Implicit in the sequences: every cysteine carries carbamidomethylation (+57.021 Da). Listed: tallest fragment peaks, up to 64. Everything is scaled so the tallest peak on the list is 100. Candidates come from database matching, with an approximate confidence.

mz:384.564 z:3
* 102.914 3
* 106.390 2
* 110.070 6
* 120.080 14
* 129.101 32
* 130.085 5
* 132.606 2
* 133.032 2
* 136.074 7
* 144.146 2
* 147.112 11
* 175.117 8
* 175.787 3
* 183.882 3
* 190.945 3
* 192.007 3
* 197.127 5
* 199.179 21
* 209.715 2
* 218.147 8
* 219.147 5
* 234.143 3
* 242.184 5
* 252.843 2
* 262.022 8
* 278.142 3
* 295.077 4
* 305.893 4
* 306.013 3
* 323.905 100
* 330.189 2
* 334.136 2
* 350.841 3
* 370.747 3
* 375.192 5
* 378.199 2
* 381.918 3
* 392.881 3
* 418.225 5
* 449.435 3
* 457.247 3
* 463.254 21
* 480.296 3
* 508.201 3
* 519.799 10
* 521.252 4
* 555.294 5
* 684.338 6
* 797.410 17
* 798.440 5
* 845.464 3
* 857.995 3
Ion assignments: 147.112 = y1, 218.147 = y2, 418.225 = y4, 555.294 = y5, 278.142 = y5^2+, 684.338 = y6, 797.410 = y7, 463.254 = y8^2+, 519.799 = y9^2+, 129.101 = y1-18, 130.085 = y1-17, 199.179 = a2, 110.070 = Imm-H
Sequence: LIKLEHAEAK
Probability: 0.99
Modifications: none
Matched intensity: 38%
Backbone bonds with an ion: 8 of 9
Taxon: Homo sapiens
Observed mass: 1150.670 Da
Order not fixed by the main ion series: A7-E8

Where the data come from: Sample source (organism): Homo sapiens. The proteins had been digested by trypsin. Peptide fragmentation: HCD.